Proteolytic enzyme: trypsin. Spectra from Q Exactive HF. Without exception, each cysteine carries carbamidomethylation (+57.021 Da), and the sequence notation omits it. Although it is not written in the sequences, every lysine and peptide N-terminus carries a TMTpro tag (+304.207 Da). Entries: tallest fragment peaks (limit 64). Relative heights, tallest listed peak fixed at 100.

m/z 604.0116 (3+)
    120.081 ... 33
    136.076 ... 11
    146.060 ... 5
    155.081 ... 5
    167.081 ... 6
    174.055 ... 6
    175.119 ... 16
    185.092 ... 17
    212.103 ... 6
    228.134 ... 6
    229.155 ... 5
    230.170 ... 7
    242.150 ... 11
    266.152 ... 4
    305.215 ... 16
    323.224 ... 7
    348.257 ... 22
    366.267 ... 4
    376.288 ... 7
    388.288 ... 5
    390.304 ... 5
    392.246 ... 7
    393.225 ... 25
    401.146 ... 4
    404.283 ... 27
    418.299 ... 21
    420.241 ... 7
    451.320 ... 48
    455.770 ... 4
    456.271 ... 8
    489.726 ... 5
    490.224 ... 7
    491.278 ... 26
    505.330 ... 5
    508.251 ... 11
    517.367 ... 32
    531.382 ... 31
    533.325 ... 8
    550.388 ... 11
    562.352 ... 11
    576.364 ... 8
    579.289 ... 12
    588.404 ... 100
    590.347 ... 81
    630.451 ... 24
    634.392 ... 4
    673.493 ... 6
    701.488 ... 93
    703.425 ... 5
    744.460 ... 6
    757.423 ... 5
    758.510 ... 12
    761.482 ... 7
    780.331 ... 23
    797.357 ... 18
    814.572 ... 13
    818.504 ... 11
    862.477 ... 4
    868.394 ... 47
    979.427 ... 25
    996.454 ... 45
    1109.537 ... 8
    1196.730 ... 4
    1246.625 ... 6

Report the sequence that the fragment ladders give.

The 3+ precursor ion, m/z 604.0116, has neutral mass 1809.013 Da.

y series (read from the C-terminus; start 19.018, water plus a proton):
y1 175.119: +156.101 = R
y3 393.225: +218.106 = tentatively A + F, order unknown
y4 508.251: +115.026 = D
y5 579.289: +71.038 = A
y? 797.357: +218.068 = tentatively A + M(+15.99), or M + S, order unknown
y? 868.394: +71.037 = A
y? 996.454: +128.060 = Q
y? 1109.537: +113.083 = L/I
Remaining mass between the last y ion and MH+: 700.48 = an unassigned stretch

b ladder from the N-terminus, baseline proton = 1.007:
b1 404.283: +403.276 = V with the terminal +304.21
b2 517.367: +113.084 = L/I
b3 588.404: +71.037 = A
b4 701.488: +113.084 = L/I
b5 814.572: +113.084 = L/I

Putting the steps together: VLALLQA{218.068}AD{218.106}R. This is not a full sequence. Leu and Ile weigh the same, so both are written L.

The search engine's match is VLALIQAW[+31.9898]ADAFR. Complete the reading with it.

218.068: W[+31.9898], 218.069 by calculation
218.106: AF, 218.106 by calculation
The whole peptide comes to 1809.011 Da, against 1809.013 measured.

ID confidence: 0.90
Matched peaks:
y(1)+	175.119
y(3)+	393.225
y(4)+	508.251
y(5)+	579.289
y(6)+	797.357
y(7)+	868.394
y(8)+	996.454
y(9)+	1109.537
b(1)+	404.283
b(2)+	517.367
b(3)+	588.404
b(4)+	701.488
b(5)+	814.572
y(6)-NH3+	780.331
y(8)-NH3+	979.427
y(8)-H2O++	489.726
a(1)+	376.288
a(4)+	673.493
internal IQ	242.150
Imm-F	120.081
intact tag	305.215